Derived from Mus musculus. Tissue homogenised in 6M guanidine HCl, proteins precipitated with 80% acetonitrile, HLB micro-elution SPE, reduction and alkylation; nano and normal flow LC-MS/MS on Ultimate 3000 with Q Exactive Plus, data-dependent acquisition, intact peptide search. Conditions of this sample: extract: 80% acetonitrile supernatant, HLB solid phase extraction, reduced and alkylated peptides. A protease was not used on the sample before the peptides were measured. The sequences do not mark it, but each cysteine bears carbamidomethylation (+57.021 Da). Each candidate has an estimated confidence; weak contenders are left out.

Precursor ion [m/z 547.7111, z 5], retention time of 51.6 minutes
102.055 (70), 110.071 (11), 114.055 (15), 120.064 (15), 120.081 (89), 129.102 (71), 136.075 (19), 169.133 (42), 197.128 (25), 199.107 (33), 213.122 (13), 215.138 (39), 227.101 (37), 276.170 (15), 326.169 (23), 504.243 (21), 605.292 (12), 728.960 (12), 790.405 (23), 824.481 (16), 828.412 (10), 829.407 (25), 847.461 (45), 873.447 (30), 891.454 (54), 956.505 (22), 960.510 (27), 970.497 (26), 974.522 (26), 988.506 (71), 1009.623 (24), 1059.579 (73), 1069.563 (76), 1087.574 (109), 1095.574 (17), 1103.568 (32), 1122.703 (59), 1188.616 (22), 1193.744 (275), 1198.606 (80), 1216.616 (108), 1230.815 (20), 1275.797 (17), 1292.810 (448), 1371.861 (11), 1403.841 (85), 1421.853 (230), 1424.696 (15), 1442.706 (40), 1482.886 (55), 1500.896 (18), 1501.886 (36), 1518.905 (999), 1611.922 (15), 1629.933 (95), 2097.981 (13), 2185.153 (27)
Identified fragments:
y1	120.064
y8	1009.623
y9	1122.703
y10	1193.744
y11	1292.810
y12	1421.853
y13	1518.905
y14++	824.481
b1	114.055
b4	504.243
b5	605.292
b7	790.405
b8	891.454
b9	988.506
b10	1087.574
b11	1216.616
b13	1442.706
y1-H2O	102.055
y2-H2O	215.138
y12-H2O	1403.841
y13-H2O	1500.896
y13-NH3	1501.886
y14-H2O	1629.933
b8-H2O	873.447
b9-H2O	970.497
b10-H2O	1069.563
b11-H2O	1198.606
b13-H2O	1424.696
a9	960.510
a10	1059.579
a11	1188.616
PV-CO internal	169.133
PV internal	197.128
TP internal	199.107
EP internal	227.101
FK internal	276.170
PVE internal	326.169
imm H	110.071
imm F	120.081
Rank 1: [Acetyl]-AFKDTGKTPVEPEVAIHRIRITLT, probability 0.99
Elemental formula: C123H204N34O36
Monoisotopic mass: 2733.5177 Da
Precursor error: +0.5 ppm
Bonds covered: 14 of 23
Protein: Small ribosomal subunit protein uS10 (Rps20, P60867)
Position in protein: 2-25
Observed mass: 2733.519 Da